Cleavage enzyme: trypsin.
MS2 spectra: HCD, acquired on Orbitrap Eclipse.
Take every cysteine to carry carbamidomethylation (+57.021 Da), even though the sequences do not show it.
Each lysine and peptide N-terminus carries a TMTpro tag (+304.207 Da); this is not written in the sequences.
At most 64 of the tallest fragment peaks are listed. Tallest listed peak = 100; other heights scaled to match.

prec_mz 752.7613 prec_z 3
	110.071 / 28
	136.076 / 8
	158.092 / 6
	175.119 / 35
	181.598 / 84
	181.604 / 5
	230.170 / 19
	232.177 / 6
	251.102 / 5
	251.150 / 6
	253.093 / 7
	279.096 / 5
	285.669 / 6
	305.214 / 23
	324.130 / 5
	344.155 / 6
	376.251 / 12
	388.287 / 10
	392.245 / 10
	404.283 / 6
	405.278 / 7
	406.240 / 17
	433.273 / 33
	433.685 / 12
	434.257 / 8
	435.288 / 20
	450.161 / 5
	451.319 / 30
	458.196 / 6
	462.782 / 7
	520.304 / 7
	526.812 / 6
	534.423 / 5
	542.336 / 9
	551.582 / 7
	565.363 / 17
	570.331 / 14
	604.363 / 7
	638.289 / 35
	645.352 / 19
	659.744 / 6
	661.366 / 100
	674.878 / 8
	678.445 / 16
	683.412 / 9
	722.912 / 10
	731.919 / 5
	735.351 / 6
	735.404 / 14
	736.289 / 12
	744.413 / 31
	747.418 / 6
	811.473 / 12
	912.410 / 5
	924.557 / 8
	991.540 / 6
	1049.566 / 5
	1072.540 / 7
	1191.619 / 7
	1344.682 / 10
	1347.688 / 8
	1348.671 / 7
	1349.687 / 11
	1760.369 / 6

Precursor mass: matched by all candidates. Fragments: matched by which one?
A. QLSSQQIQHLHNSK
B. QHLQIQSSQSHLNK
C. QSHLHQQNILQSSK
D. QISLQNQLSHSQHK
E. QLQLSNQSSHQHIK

Best fit: B
How many b and y ions does each candidate match? 3 for A, 12 for B, 3 for C, 2 for D and 3 for E.

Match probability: 0.99
Peak identities:
110.071 → immonium H
285.669 → b2^2
305.214 → cleaved tag
405.278 → a1
406.240 → b4^2
433.273 → b1
451.319 → y1
462.782 → b5^2
526.812 → b6^2
542.336 → a2
565.363 → y2
570.331 → b2
678.445 → y3
683.412 → b3
811.473 → b4
924.557 → b5